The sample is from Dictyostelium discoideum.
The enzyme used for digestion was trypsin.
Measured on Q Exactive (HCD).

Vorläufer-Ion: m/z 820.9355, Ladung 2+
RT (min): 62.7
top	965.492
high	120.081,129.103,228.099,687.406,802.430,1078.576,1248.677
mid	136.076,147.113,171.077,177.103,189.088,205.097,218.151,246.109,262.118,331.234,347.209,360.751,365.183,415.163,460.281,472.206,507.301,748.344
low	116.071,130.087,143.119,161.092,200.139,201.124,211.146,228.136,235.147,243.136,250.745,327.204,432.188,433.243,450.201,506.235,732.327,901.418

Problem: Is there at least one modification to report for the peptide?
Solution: None to report.

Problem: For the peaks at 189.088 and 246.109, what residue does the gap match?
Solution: The interval measures 57.021 and matches glycine (G), residue mass 57.021.

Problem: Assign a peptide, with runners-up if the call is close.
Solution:
#1 STGFGLIYDNLEIAK, probability 0.99

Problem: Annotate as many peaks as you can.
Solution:
- 120.081: imm. F
- 129.103: y1-H2O
- 130.087: y1-NH3
- 136.076: imm. Y
- 147.113: y1
- 161.092: a2
- 171.077: b2-H2O
- 177.103: GF-CO internal
- 189.088: b2
- 200.139: y2-H2O
- 201.124: y2-NH3
- 205.097: GF internal
- 218.151: y2
- 228.099: b3-H2O
- 228.136: NL internal
- 243.136: LE internal
- 246.109: b3
- 262.118: GFG internal
- 331.234: y3
- 432.188: b5-H2O
- 450.201: b5
- 460.281: y4
- 472.206: DNLE internal
- 687.406: y6
- 802.430: y7
- 965.492: y8
- 1078.576: y9
- 1248.677: y11

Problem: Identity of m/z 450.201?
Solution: m/z 450.201 is b5: the first 5 residues (STGFG), charge 1+.